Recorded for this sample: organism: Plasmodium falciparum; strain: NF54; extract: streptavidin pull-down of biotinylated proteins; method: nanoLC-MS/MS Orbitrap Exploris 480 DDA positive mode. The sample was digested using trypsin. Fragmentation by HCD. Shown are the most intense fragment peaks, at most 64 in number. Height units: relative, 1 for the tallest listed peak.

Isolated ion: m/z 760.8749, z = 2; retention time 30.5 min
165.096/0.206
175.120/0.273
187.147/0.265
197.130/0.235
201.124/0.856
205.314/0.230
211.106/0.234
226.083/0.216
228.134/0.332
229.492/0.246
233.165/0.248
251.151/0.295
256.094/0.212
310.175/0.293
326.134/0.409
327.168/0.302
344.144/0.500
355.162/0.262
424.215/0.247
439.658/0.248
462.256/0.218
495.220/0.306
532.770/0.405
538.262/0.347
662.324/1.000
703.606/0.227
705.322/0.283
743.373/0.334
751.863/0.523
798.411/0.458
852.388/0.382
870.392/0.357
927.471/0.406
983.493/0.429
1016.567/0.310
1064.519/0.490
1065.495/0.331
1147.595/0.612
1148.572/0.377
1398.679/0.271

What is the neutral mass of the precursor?
Computed: 1519.735 Da. Method: (m/z − 1.00728) × 2.

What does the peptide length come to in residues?
It has 12 residues.

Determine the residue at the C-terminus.
Lysine (K).

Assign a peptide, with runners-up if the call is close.
- EVDLHEFINNYK [99%]

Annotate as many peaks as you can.
310.18 y2 | 424.22 y3 | 538.26 y4 | 798.41 y6 | 927.47 y7 | 1064.52 y8 | 532.77 y8++ | 344.14 b3 | 870.39 b7 | 983.49 b8 | 211.11 b2-H2O | 326.13 b3-H2O | 705.32 b6-H2O | 852.39 b7-H2O | 201.12 a2 | 751.86 precursor-H2O++ | 228.13 int. IN | 251.15 int. LH | 495.22 int. DLHE

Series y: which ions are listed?
y2, y3, y4, y6, y7 and y8.

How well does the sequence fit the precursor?
The theoretical value, m/z 760.8726, yields a relative error of +3.0 ppm.

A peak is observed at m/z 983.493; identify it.
m/z 983.493 is assigned as b8, that is, the first 8 residues (EVDLHEFI), charge 1+.